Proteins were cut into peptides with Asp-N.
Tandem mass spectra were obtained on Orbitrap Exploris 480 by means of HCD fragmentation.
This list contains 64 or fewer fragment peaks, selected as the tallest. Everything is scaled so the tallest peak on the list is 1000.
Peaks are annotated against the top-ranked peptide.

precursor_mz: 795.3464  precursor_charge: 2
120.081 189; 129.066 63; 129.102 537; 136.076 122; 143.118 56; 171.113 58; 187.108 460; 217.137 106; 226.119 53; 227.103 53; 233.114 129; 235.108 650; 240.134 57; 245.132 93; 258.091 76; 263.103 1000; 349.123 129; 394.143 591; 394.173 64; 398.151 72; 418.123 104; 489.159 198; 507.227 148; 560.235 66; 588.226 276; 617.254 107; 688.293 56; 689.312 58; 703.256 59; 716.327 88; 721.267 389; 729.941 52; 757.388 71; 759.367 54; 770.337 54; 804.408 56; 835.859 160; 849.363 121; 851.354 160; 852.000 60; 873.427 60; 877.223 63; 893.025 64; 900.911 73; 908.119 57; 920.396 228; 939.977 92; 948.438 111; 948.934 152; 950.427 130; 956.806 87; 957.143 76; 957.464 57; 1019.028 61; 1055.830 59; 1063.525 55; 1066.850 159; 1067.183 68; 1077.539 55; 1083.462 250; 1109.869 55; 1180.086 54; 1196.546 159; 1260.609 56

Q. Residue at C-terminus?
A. Aspartate, D.

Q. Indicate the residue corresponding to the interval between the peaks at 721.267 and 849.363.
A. Gap 128.096: lysine (K), residue mass 128.095.

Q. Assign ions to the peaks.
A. 263.103 b2 | 235.108 a2 | 394.143 b3 | 721.267 y6 | 588.226 internal PC[Carbamidomethyl]C[Carbamidomethyl]AV | 1083.462 y9 | 920.396 y8 | 489.159 internal PC[Carbamidomethyl]C[Carbamidomethyl]A | 120.081 imm(F) | 1196.546 y10 | 507.227 b4 | 233.114 y2 | 136.076 imm(Y) | 849.363 y7 | 217.137 internal ML-CO | 418.123 internal PC[Carbamidomethyl]C[Carbamidomethyl] | 245.132 internal ML | 258.091 internal PC[Carbamidomethyl] | 703.256 y6-H2O | 171.113 internal AV | 143.118 internal AV-CO

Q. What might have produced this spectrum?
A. DFMLYAKPC[Carbamidomethyl]C[Carbamidomethyl]AVD (near certain, 99%)

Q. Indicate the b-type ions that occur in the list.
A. b2, b3 and b4.